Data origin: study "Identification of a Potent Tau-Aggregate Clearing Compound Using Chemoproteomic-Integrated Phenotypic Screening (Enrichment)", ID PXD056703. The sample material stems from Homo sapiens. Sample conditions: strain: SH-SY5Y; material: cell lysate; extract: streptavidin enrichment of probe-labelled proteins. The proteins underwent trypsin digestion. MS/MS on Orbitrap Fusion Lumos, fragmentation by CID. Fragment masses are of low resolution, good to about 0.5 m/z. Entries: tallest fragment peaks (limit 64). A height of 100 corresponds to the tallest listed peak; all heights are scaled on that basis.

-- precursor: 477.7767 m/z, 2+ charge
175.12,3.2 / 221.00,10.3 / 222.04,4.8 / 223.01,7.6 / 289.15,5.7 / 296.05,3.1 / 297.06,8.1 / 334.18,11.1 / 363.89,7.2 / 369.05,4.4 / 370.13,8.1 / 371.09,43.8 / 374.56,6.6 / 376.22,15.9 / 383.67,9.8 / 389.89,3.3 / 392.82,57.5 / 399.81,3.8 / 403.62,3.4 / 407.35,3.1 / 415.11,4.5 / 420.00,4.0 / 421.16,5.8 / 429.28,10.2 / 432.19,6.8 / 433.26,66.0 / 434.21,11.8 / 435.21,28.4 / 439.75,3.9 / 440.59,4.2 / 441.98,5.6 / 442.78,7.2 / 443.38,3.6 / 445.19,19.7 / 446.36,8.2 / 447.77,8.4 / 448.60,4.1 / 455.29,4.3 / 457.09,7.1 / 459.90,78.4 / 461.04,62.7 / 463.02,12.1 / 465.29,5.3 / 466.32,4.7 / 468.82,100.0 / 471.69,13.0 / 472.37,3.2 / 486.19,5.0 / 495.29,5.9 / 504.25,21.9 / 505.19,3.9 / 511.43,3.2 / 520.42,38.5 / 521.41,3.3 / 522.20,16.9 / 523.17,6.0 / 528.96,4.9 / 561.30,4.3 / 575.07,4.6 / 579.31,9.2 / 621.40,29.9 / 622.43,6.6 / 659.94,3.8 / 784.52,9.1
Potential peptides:
  AVYTSGK(tmt) (confidence 0.99)
PTMs: a TMT 6/10/11-plex tag on K7; Formula: C40[13C]4H72N9[15N]O13; Calculated monoisotopic mass: 953.5385 Da; Precursor mass error: +0.4 ppm; Bond coverage: 5 of 6; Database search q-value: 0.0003; Species: Homo sapiens; Residues whose order the peaks leave open: A1-V2
Fragment matches: 468.82 precursor-18(2+), 433.26 y2, 392.82 y5(2+), 520.42 y3, 621.40 y4, 435.21 b4, 504.25 b5-18, 522.20 b5, 376.22 y1, 434.21 y2 isotope, 334.18 b3, 579.31 b6, 784.52 y5, 622.43 y4 isotope, 523.17 b5 isotope, 561.30 b6-18, 505.19 b5-18 isotope, 521.41 y3 isotope